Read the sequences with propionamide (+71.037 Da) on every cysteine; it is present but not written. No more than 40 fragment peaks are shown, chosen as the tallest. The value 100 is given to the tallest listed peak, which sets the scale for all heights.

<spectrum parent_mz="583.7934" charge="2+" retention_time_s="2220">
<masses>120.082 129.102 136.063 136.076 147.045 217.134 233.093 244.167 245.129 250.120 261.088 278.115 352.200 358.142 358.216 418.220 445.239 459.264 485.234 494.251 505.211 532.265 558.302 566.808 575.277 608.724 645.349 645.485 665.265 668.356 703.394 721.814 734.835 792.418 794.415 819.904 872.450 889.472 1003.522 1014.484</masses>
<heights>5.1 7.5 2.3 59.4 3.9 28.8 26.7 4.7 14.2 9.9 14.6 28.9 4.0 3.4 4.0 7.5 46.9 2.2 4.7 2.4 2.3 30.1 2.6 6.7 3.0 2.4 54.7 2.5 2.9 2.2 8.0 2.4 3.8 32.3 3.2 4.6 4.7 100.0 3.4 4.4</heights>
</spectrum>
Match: YNPFLNGRW
Certainty: almost certain
Formula: C56H75N15O13; Error: +4.6 ppm; Explained intensity: 81%; Bonds covered: 6 of 8; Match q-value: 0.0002; Protein: Glyoxylase, beta-lactamase superfamily II (SAMN02745219_02307, A0A1M6IEQ9); Location: 201-209; Precursor neutral mass: 1165.572 Da; Residues whose order the peaks leave open: G7-W9
Interpreted peaks: 120.082 Imm-F, 136.076 Imm-Y, 217.134 internal PF-CO, 245.129 internal PF, 250.120 a2, 261.088 b2-NH3, 278.115 b2, 358.142 b3-NH3, 358.216 internal PFL, 418.220 y3, 445.239 y7 2+, 505.211 b4-NH3, 532.265 y4, 575.277 precursor-NH3 2+, 645.349 y5, 792.418 y6, 872.450 y7-NH3, 889.472 y7, 1003.522 y8

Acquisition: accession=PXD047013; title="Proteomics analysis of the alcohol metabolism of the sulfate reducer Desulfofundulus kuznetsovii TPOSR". Organism of origin: Desulfofundulus sp. TPOSR. The sample: strain: TPOSR (DSM 110707); genome: GCF_011393055.1; material: cells; treatment: lactate (20 mM) as electron donor; time: mid-exponential phase. The peptides result from digestion with trypsin. Measured on Orbitrap Exploris 480 (HCD).